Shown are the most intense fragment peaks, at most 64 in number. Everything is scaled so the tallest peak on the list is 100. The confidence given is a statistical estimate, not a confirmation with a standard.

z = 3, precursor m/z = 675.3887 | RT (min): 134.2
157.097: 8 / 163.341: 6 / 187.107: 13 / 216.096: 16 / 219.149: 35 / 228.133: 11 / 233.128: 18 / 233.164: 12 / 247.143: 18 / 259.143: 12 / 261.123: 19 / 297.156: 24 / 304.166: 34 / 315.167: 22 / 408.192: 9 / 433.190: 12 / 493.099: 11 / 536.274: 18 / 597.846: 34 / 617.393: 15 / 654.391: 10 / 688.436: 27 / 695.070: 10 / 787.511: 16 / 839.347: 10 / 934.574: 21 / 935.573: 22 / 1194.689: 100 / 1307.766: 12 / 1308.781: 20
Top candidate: GVFVQSVLPYFVATK[Carbamidomethyl]LAK
Confidence in the match: 30%
Close rivals: GVFVQSVLPYFVATKLAK[Carbamidomethyl] 10%; another sequence or form 60%
The fragments leave the site open.
Ions assigned (top candidate):
157.097: 8 = b2 / 163.341: 6 = n/a / 187.107: 13 = int. SV / 216.096: 16 = int. QS / 219.149: 35 = int. VF-CO / 228.133: 11 = int. VQ / 233.128: 18 = int. PY-CO / 233.164: 12 = n/a / 247.143: 18 = int. VF / 259.143: 12 = n/a / 261.123: 19 = int. PY / 297.156: 24 = int. VQS-H2O / 304.166: 34 = b3 / 315.167: 22 = int. VQS / 408.192: 9 = int. PYF / 433.190: 12 = n/a / 493.099: 11 = n/a / 536.274: 18 = n/a / 597.846: 34 = y10²⁺ / 617.393: 15 = y5 / 654.391: 10 = y11²⁺ / 688.436: 27 = y6 / 695.070: 10 = n/a / 787.511: 16 = y7 / 839.347: 10 = n/a / 934.574: 21 = y8 / 935.573: 22 = y8+i / 1194.689: 100 = y10 / 1307.766: 12 = y11 / 1308.781: 20 = n/a

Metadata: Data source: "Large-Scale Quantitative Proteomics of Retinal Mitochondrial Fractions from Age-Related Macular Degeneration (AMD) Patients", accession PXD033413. organism=Homo sapiens. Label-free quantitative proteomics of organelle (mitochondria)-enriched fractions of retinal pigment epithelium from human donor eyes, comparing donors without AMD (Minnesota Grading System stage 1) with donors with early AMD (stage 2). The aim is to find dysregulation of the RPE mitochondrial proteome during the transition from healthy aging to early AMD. Sample details: material: retinal pigment epithelium, organelle-enriched fraction; clinical group: early AMD (Minnesota Grading System stage 2). Enzymatic digestion was performed using trypsin. Instrument | Orbitrap Fusion Lumos.